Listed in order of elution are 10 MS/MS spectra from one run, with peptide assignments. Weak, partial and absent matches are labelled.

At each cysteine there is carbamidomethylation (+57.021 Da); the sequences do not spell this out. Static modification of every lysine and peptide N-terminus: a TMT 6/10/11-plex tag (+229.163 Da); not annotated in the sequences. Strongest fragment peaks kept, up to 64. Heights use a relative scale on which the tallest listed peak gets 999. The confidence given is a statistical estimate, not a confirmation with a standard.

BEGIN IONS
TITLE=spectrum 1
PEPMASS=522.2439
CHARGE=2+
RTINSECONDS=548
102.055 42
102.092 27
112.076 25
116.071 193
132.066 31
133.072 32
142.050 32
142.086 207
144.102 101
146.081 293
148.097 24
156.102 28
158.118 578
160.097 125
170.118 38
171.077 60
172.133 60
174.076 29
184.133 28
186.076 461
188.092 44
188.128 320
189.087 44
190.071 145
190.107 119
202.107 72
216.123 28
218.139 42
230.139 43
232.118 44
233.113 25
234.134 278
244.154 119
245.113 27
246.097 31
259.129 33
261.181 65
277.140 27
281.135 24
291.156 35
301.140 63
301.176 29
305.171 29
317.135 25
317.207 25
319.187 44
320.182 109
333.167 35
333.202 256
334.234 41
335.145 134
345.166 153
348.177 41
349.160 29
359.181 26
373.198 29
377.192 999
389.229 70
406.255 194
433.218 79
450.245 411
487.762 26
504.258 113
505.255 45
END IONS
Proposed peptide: no confident match

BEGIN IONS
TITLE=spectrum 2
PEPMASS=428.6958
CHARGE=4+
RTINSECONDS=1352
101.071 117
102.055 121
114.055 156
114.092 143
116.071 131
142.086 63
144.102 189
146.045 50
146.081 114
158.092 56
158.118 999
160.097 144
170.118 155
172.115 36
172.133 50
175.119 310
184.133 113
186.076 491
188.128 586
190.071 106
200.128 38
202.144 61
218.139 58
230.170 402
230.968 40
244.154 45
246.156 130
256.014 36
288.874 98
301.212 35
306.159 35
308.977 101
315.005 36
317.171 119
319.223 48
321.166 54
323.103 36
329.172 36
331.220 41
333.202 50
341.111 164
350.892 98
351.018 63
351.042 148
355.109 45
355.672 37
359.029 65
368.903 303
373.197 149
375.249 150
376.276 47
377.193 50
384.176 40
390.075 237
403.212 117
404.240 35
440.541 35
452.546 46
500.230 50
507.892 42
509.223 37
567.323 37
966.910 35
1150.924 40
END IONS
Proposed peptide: not identified

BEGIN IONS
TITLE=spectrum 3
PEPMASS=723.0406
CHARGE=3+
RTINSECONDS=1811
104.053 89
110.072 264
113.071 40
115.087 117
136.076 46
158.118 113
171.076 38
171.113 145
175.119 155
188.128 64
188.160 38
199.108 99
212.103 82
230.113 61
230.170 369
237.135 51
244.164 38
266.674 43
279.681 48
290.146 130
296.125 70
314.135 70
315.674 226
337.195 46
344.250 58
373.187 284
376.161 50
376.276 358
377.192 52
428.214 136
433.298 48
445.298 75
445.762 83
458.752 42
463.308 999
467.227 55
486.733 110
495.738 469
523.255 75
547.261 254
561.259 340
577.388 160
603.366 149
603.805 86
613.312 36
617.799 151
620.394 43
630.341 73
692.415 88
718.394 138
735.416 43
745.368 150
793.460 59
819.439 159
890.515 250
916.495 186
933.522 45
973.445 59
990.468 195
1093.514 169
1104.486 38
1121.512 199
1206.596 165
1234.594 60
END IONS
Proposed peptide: none found

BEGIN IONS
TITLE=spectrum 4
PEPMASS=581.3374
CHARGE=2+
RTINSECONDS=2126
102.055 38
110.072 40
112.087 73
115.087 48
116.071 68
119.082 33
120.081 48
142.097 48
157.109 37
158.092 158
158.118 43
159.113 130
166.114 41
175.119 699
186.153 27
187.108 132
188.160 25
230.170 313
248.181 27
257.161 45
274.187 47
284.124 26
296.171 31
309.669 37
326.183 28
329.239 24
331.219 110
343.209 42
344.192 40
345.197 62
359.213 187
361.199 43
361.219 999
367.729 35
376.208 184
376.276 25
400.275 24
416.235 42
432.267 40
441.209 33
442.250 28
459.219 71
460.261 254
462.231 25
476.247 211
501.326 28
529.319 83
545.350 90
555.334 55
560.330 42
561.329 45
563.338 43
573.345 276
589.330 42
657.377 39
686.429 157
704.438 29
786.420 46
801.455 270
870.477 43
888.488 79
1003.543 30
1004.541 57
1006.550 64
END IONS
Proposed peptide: TEVELSVR - 60%; alternatively something unlisted - 40%
Ion assignments:
* 102.055 = imm(E)
* 112.087 = imm(R-NH3)
* 157.109 = y1-H2O
* 158.092 = y1-NH3
* 159.113 = internal SV-CO
* 175.119 = y1
* 187.108 = internal SV
* 230.170 = cleaved tag
* 257.161 = y2-NH3
* 274.187 = y2
* 331.219 = b1
* 343.209 = y3-H2O
* 344.192 = y3-NH3
* 361.219 = y3
* 416.235 = y7++
* 432.267 = a2
* 442.250 = b2-H2O
* 460.261 = b2
* 801.455 = b5
* 870.477 = b6-H2O
* 888.488 = b6

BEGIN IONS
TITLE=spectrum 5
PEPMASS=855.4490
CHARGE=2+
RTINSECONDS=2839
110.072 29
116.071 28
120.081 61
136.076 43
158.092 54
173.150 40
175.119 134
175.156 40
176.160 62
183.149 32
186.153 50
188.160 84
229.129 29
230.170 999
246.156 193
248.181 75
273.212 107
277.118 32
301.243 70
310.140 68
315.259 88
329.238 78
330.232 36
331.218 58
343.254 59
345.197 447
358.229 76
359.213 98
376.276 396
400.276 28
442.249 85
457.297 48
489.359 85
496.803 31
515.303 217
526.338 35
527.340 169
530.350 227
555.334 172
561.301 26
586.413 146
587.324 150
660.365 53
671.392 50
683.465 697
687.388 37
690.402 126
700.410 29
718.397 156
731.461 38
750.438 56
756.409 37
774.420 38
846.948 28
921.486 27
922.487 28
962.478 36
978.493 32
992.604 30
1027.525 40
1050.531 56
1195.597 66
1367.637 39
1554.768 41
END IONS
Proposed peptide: IGDTASFEVSVEAR - 99%
Share of listed intensity explained: 34%; Bond coverage: 10 of 13; Protein match: Integrin beta-5 (Itgb5, O70309)
Ion assignments:
* 120.081 = imm(F)
* 158.092 = y1-NH3
* 175.119 = y1
* 229.129 = y2-NH3
* 230.170 = cleaved tag
* 246.156 = y2
* 315.259 = a1
* 343.254 = b1
* 400.276 = b2
* 515.303 = b3
* 561.301 = y5
* 660.365 = y6
* 687.388 = b5
* 756.409 = b6-H2O
* 774.420 = b6
* 921.486 = b7
* 922.487 = b7 isotope
* 1050.531 = b8
* 1195.597 = y11
* 1367.637 = y13

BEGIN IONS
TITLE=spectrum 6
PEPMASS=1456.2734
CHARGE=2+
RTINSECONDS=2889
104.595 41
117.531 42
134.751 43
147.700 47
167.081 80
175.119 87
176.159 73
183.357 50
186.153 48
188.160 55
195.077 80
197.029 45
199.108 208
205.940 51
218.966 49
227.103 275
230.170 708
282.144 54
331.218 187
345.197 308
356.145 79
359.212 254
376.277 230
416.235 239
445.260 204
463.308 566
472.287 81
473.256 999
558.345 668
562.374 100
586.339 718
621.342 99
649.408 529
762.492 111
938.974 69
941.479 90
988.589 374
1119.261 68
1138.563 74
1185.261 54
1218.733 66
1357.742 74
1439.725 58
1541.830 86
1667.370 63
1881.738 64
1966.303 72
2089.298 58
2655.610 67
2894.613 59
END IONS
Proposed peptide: EGGLPEEQSLTPSPSANPEISVSK - 99%
Share of listed intensity explained: 78%; Bond coverage: 13 of 23; Protein match: LIM and calponin homology domains-containing protein 1 (Limch1, Q3UH68)
Ion assignments:
* 199.108 = internal TP
* 227.103 = internal PE
* 230.170 = cleaved tag
* 282.144 = internal PSP
* 331.218 = a1
* 356.145 = internal PEE
* 359.212 = b1
* 376.277 = y1
* 416.235 = b2
* 445.260 = a3
* 463.308 = y2
* 473.256 = b3
* 558.345 = a4
* 562.374 = y3
* 586.339 = b4
* 649.408 = y4
* 762.492 = y5
* 941.479 = b7
* 988.589 = y7
* 1138.563 = b9-H2O
* 1357.742 = y11
* 1541.830 = y13

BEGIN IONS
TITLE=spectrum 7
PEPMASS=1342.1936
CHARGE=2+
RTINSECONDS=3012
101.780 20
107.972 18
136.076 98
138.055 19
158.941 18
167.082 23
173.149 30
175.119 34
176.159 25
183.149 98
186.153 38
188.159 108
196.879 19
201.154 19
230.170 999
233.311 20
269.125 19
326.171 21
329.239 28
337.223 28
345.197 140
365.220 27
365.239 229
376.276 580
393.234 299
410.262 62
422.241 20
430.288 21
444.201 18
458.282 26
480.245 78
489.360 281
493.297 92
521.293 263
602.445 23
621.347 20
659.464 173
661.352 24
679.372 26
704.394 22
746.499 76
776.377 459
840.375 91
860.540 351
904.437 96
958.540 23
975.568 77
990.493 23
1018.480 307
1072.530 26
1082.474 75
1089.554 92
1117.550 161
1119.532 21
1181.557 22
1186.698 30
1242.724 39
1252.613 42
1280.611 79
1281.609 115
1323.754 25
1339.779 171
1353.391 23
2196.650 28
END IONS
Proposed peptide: YQM[Oxidation]GDQNVYPGPIDNSGLLK - 99%
Share of listed intensity explained: 81%; Bond coverage: 14 of 19; Protein match: Ubiquitin carboxyl-terminal hydrolase 15 (Usp15, Q8R5H1)
Ion assignments:
* 136.076 = imm(Y)
* 230.170 = cleaved tag
* 326.171 = internal PID
* 365.220 = internal PGPI
* 365.239 = a1
* 376.276 = y1
* 393.234 = b1
* 480.245 = internal PGPID
* 489.360 = y2
* 493.297 = a2
* 521.293 = b2
* 602.445 = y3
* 659.464 = y4
* 661.352 = b4-CH4SO
* 746.499 = y5
* 776.377 = b5-CH4SO
* 840.375 = b5
* 860.540 = y6
* 904.437 = b6-CH4SO
* 958.540 = y7-NH3
* 975.568 = y7
* 1018.480 = b7-CH4SO
* 1082.474 = b7
* 1117.550 = b8-CH4SO
* 1181.557 = b8
* 1242.724 = y10
* 1280.611 = b9-CH4SO
* 1281.609 = b9-CH4SO isotope
* 1339.779 = y11

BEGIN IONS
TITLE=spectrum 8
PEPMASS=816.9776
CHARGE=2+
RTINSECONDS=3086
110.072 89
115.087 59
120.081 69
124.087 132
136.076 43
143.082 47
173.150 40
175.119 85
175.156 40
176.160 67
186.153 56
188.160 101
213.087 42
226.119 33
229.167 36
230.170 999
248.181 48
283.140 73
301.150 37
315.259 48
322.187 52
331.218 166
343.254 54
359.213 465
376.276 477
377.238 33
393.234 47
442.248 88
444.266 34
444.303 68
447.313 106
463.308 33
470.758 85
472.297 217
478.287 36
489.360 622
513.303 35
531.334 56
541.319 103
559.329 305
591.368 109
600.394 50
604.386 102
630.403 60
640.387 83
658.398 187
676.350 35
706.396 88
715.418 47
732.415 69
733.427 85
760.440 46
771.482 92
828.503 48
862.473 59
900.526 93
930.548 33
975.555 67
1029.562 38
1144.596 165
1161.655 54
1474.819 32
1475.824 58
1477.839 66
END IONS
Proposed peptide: ELSVLEEDIK - 99%
Share of listed intensity explained: 66%; Bond coverage: 9 of 9; Protein match: E3 ubiquitin-protein ligase COP1 (Cop1, Q9R1A8)
Ion assignments:
* 230.170 = cleaved tag
* 331.218 = a1
* 359.213 = b1
* 376.276 = y1
* 444.303 = a2
* 472.297 = b2
* 489.360 = y2
* 531.334 = a3
* 541.319 = b3-H2O
* 559.329 = b3
* 604.386 = y3
* 630.403 = a4
* 640.387 = b4-H2O
* 658.398 = b4
* 715.418 = y4-H2O
* 733.427 = y4
* 771.482 = b5
* 862.473 = y5
* 900.526 = b6
* 975.555 = y6
* 1029.562 = b7
* 1144.596 = b8
* 1161.655 = y8

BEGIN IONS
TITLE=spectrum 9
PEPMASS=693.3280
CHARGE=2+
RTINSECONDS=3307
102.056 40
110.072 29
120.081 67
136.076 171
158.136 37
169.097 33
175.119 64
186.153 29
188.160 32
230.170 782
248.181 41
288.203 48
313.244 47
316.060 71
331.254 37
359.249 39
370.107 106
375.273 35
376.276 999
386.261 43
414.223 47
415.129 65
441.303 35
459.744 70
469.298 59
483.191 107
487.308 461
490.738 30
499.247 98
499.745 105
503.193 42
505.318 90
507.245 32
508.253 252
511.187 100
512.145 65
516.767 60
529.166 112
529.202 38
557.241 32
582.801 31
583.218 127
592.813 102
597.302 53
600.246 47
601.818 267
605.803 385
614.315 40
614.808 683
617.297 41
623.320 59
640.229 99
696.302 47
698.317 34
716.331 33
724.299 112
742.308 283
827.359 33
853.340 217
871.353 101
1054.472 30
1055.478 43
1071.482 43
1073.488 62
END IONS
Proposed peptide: not identified

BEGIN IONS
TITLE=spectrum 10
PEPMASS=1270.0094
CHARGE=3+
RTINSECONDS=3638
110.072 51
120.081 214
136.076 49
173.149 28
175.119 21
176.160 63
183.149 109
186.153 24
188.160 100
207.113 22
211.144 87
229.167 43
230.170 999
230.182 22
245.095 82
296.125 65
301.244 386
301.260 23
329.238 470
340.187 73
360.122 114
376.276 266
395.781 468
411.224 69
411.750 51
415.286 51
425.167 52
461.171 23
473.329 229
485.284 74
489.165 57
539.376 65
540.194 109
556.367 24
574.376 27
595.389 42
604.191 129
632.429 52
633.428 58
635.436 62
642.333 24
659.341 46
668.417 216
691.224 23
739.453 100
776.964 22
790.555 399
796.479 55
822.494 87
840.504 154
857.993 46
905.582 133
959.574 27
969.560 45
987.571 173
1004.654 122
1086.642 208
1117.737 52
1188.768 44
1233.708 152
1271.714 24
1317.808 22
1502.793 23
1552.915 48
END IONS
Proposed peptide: VPLEATFVFPM[Oxidation]DEDSAVYSFEALVDGKK - 99%
Share of listed intensity explained: 80%; Bond coverage: 16 of 27; Protein match: von Willebrand factor A domain-containing protein 5A (Vwa5a, Q99KC8)
Ion assignments:
* 120.081 = imm(F)
* 136.076 = imm(Y)
* 183.149 = internal PL-CO
* 211.144 = internal PL
* 230.170 = cleaved tag
* 245.095 = internal PM[Oxidation]
* 301.244 = a1
* 329.238 = b1
* 340.187 = internal PLE
* 360.122 = internal PM[Oxidation]D
* 376.276 = y1
* 395.781 = y3++
* 411.224 = internal PLEA
* 415.286 = internal GK
* 489.165 = internal PM[Oxidation]DE
* 539.376 = b3
* 604.191 = internal PM[Oxidation]DED
* 659.341 = internal PLEATF
* 668.417 = b4
* 691.224 = internal PM[Oxidation]DEDS
* 739.453 = b5
* 790.555 = y3
* 822.494 = b6-H2O
* 840.504 = b6
* 857.993 = y11++
* 905.582 = y4
* 959.574 = a7
* 969.560 = b7-H2O
* 987.571 = b7
* 1004.654 = y5
* 1086.642 = b8
* 1117.737 = y6
* 1188.768 = y7
* 1233.708 = b9
* 1317.808 = y8

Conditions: In terms of species, the sample is from Mus musculus. Experimental condition: strain: C57BL/6 background; material: tibialis anterior muscle; health: mixed: healthy and Duchenne muscular dystrophy models; time: 80 weeks of age; multiplexed genotypes: wild type, mdx, mdx52 (3 mice each); fraction: IEF fraction 21. Proteolytic enzyme: trypsin. These are HCD spectra acquired on Q Exactive.